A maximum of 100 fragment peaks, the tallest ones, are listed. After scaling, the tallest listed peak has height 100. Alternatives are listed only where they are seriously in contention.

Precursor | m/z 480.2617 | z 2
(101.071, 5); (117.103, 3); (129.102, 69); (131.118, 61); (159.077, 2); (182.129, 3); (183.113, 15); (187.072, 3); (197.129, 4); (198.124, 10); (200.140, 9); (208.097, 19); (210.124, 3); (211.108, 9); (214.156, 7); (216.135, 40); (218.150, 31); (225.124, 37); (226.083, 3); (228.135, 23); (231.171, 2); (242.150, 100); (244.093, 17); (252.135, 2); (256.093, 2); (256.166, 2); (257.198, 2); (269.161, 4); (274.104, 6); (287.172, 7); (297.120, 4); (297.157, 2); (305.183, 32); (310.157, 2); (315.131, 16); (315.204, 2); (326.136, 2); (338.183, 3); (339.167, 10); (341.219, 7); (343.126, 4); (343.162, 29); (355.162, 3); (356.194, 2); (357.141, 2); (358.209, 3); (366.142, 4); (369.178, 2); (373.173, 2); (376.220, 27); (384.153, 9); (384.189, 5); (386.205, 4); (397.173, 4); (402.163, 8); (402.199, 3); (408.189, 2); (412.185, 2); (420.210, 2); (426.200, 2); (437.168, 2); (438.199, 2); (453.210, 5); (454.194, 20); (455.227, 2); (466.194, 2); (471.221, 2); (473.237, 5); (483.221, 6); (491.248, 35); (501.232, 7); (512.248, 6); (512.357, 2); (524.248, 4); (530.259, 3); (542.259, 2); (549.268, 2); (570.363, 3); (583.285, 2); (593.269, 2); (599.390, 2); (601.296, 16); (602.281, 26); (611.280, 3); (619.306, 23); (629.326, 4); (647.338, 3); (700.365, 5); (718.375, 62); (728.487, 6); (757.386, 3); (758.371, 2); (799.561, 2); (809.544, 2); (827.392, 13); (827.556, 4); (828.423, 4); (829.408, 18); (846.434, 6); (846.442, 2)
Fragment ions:
* 218.150 = y2
* 305.183 = y3
* 376.220 = y4
* 491.248 = y5
* 619.306 = y6
* 310.157 = y6^2
* 718.375 = y7
* 846.434 = y8
* 242.150 = b2
* 341.219 = b3
* 200.140 = y2-H2O
* 287.172 = y3-H2O
* 358.209 = y4-H2O
* 473.237 = y5-H2O
* 601.296 = y6-H2O
* 602.281 = y6-NH3
* 700.365 = y7-H2O
* 828.423 = y8-H2O
* 829.408 = y8-NH3
* 225.124 = b2-NH3
* 214.156 = a2
* 159.077 = AS internal
* 187.072 = DA internal
* 198.124 = SK-H2O internal
* 216.135 = SK internal
* 228.135 = QV internal
* 244.093 = QD internal
* 256.093 = DAS-H2O internal
* 274.104 = DAS internal
* 315.131 = QDA internal
* 343.162 = VQD internal
* 356.194 = QVQ internal
* 402.163 = QDAS internal
* 402.199 = DASK internal
* 471.221 = QVQD internal
* 101.071 = imm Q
Proposed peptides:
- LQVQDASKA 99%
Precursor mass error: +0.5 ppm
Explained intensity: 62%
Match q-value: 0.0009
Observed mass: 958.509 Da
Termini: one end was not made by the enzyme
Stretches of unproven order: K8-A9

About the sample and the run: Sample source (organism): Caenorhabditis elegans. Recorded for this sample: strain: syp-4::ha(ie29); gfp::cosa-1(meIs8); genotype: HA-tagged SYP-4, GFP-tagged COSA-1; material: meiotic nuclei from germline; time: young adult (48 hours after L1); medium: peptone-enriched nematode growth medium with E. coli OP50; treatment: bait: anti-HA antibody (SYP-4::HA); extract: anti-HA immunoprecipitation, in-gel digestion. The digesting enzyme was chymotrypsin.